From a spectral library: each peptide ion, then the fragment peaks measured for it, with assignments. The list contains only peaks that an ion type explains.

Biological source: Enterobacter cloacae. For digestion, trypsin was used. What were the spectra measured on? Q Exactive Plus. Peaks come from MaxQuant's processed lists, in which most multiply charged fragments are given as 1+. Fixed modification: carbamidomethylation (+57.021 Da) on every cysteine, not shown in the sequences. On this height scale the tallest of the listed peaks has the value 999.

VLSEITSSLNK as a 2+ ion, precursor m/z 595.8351
84.0812	21	imm K-NH3
86.0972	484	imm L/I
87.0560	39	imm N
102.0552	16	imm E
129.1026	67	y1-H2O
147.1132	39	y1
173.1291	19	int. LS-CO
183.1134	16	int. LS-H2O
185.1652	852	a2
187.1444	17	int. IT-CO
189.0874	47	int. TS
201.1245	37	int. LS
213.1602	359	b2
215.1390	29	int. IT
217.0821	115	int. SE
244.1299	22	y2-NH3
261.1562	103	y2
282.1819	42	b3-H2O
300.1926	47	b3
312.1559	34	int. LSE-H2O
330.1663	77	int. LSE
374.2410	56	y3
411.2244	51	b4-H2O
429.2351	38	b4
431.2135	26	int. SEIT
443.2542	15	int. LSEI
461.2729	73	y4
548.3037	141	y5
631.3439	16	y6-H2O
649.3528	378	y6
762.4375	285	y7
891.4818	140	y8
960.4998	58	y9-H2O
978.5119	999	y9
1073.5856	28	y10-H2O
1091.5957	96	y10
Estimated probability: 0.99

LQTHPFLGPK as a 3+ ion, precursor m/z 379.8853
84.0452	137	imm Q-NH3
84.0816	120	imm K-NH3
86.0972	999	imm L/I
101.0716	13	imm Q
110.0719	240	imm H
120.0814	22	imm F
127.0867	11	int. GP-CO
129.1027	105	y1-H2O
130.0868	86	y1-NH3
147.1131	195	y1
155.0820	14	int. GP
171.1134	10	int. LG
211.1194	27	int. TH-CO
217.1342	45	int. PF-CO
221.1035	14	int. TH-H2O
225.1245	21	b2-NH3
226.1547	29	y2-H2O
235.1200	11	int. HP
239.1145	124	int. TH
242.1503	33	b2
244.1659	75	y2
245.1288	26	int. PF
301.1879	134	y3
325.1897	21	b3-H2O
414.2727	95	y4
415.2338	21	int. PFLG
503.7791	76	y9-H2O²⁺
561.3415	106	y5
658.3936	774	y6
707.3513	15	b6-NH3
795.4512	138	y7
896.5010	26	y8
1007.5362	274	y9-NH3
Estimated probability: 0.99

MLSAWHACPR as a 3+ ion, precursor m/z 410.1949
86.0972	325	imm L/I
104.0536	446	imm M
110.0719	254	imm H
112.0876	13	imm R-NH3
131.0819	56	int. SA-CO
158.0931	25	y1-NH3
159.0784	21	int. SA
159.0920	343	imm W
173.1297	121	int. LS-CO
175.1194	106	y1
183.1132	38	int. LS-H2O
201.1241	57	int. LS
209.1041	13	int. HA
217.1374	432	a2
245.1317	42	b2
255.1462	52	y2-NH3
272.1729	70	y2
324.1448	49	int. WH
432.2021	124	y3
482.2119	14	int. SAWH
503.2402	571	y4
540.2643	36	y9-H2O²⁺
640.2993	999	y5
809.3521	157	y6-NH3
826.3786	337	y6
897.4171	139	y7
966.4399	27	y8-H2O
984.4504	312	y8
1097.5354	109	y9
Estimated probability: 0.99

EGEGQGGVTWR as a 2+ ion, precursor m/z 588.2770
84.0451	99	imm E-H2O
101.0716	57	imm Q
102.0556	191	a1
112.0874	19	imm R-NH3
158.0924	26	y1-NH3
159.0771	62	a2
159.0923	45	imm W
169.0611	181	b2-H2O
175.1194	261	y1
186.0877	105	int. GQ
187.0718	245	b2
201.1241	19	int. VT
244.0930	43	int. GEG
298.1035	159	b3-H2O
344.1718	31	y2-NH3
355.1250	127	b4-H2O
361.1991	155	y2
372.1513	95	int. GEGQ
445.2204	34	y3-NH3
462.2470	342	y3
514.7519	17	y10-H2O²⁺
540.2073	54	b6-H2O
561.3174	76	y4
597.2258	16	b7-H2O
618.3358	258	y5
658.3361	20	y6-NH3
675.3588	999	y6
785.4042	61	y7-H2O
786.3895	91	y7-NH3
803.4169	142	y7
843.4114	138	y8-NH3
860.4382	402	y8
989.4842	48	y9
1046.4941	18	y10
Estimated probability: 0.99

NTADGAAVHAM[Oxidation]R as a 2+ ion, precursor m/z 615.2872
110.0718	322	imm H
175.1196	366	y1
188.1035	390	a2
216.0983	685	b2
269.1255	83	b3-H2O
287.1390	999	b3
414.7087	118	y8²⁺
466.2508	189	y4-CH4SO
530.2521	428	y4
558.2690	144	y11²⁺
636.3581	360	y6-CH4SO
700.3519	336	y6
764.4148	180	y8-CH4SO
828.4103	332	y8
879.4407	445	y9-CH4SO
943.4314	351	y9
950.4826	476	y10-CH4SO
1014.4732	361	y10
Estimated probability: 0.99

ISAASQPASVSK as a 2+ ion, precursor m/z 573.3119
84.0454	17	imm Q-NH3
84.0816	81	imm K-NH3
86.0973	901	imm L/I
101.0718	61	imm Q
129.1028	110	y1-H2O
130.0867	28	y1-NH3
131.0824	26	int. SA-CO
141.0666	12	int. SA-H2O
147.1132	54	y1
159.0772	111	int. SA
173.1293	281	a2
183.1135	228	b2-H2O
198.0880	22	int. SQ-H2O
201.1242	243	b2
212.1039	21	int. SAA-H2O
216.0985	73	int. SQ
230.1144	119	int. SAA
234.1455	95	y2
254.1507	337	b3-H2O
256.1307	39	int. PAS
272.1626	88	b3
287.1355	20	int. ASQ
315.2049	31	y3-H2O
317.1482	21	int. SAAS
333.2163	43	y3
355.1988	20	int. PASV
358.1736	21	int. AASQ
384.1880	15	int. ASQP
412.2208	12	b5-H2O
420.2467	104	y4
442.2293	28	int. PASVS
507.7636	12	y11-H2O²⁺
508.2572	10	y11-NH3²⁺
540.2814	20	b6-H2O
558.2893	10	b6
570.3267	26	y6-H2O
588.3378	999	y6
698.3881	29	y7-H2O
699.3740	94	y7-NH3
716.3967	67	y7
785.4214	17	y8-H2O
803.4280	446	y8
857.4383	15	y9-NH3
874.4652	285	y9
927.4961	11	y10-H2O
945.5039	407	y10
1014.5209	55	y11-H2O
1032.5358	389	y11
Estimated probability: 0.99